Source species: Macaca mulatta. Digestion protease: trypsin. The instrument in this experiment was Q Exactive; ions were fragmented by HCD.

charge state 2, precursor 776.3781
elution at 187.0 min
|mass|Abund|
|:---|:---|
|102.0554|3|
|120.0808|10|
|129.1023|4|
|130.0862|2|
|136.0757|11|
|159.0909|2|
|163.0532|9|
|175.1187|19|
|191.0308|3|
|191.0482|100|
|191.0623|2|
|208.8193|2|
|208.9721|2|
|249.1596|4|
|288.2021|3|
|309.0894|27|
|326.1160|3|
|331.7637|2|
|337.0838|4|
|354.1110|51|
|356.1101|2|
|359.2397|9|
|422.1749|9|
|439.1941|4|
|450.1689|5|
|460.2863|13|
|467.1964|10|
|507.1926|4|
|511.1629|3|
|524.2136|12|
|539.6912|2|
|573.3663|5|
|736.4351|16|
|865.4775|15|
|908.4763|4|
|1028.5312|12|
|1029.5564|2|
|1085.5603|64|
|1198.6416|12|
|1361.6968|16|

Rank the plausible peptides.
[Carbamyl]-M[Oxidation]YLGYEYITAIR (fairly confident, 90%)

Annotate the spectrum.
{"175.1187": "y1 +R", "288.2021": "y2 +I", "359.2397": "y3 +A", "460.2863": "y4 +T", "573.3663": "y5 +I", "736.4351": "y6 +Y", "865.4775": "y7 +E", "1028.5312": "y8 +Y", "1085.5603": "y9 +G", "1198.6416": "y10 +L", "1361.6968": "y11 +Y", "191.0482": "b1 +[Carbamyl]-M[Oxidation]", "354.1110": "b2 +Y", "467.1964": "b3 +L", "524.2136": "b4 +G", "163.0532": "a1", "326.1160": "a2", "439.1941": "a3", "102.0554": "imm. E", "136.0757": "imm. Y"}

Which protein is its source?
Serotransferrin (TF, F7DHR8), residues 332 to 343 (not unique: other genes encoding it, 1).